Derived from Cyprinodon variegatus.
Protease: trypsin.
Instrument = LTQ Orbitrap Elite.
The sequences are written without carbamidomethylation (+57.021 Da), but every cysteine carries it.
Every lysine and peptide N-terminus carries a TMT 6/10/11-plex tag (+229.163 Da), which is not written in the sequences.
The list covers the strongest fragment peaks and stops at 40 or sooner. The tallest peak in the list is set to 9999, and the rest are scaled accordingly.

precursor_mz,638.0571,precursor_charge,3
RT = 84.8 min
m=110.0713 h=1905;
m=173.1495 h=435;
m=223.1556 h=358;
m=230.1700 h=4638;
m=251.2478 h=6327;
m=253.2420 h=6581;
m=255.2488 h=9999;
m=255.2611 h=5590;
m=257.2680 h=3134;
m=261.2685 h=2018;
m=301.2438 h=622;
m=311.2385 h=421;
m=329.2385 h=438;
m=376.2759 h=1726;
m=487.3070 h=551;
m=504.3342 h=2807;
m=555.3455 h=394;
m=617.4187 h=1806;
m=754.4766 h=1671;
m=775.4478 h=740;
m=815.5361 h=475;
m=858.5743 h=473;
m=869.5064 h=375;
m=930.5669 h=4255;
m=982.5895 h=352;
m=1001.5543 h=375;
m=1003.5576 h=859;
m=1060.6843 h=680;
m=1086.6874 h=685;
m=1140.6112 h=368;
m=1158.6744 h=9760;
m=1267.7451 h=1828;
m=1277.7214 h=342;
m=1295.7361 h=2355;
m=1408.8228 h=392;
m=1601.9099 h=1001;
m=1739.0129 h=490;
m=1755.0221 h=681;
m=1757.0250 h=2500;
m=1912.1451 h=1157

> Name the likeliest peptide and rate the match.
VKEDLDHLQK [confident]

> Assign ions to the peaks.
y1 at 376.2759 | y2 at 504.3342 | y3 at 617.4187 | y4 at 754.4766 | y5 at 869.5064 | y6 at 982.5895 | b1 at 329.2385 | b3 at 815.5361 | b4 at 930.5669 | b6 at 1158.6744 | b7 at 1295.7361 | b8 at 1408.8228 | y2-NH3 at 487.3070 | b7-H2O at 1277.7214 | a1 at 301.2438 | a7 at 1267.7451 | p at 1912.1451 | immonium H at 110.0713 | cleaved tag at 230.1700

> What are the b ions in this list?
b1, b3, b4, b6, b7 and b8.

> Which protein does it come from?
4-hydroxyphenylpyruvate dioxygenase (A0A3Q2E635), residues 311 to 320; it is shared, with other genes numbering 1.

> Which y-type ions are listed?
y1, y2, y3, y4, y5 and y6.

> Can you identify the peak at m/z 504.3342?
m/z 504.3342 is labelled y2, which refers to the last 2 residues (QK), charge 1+.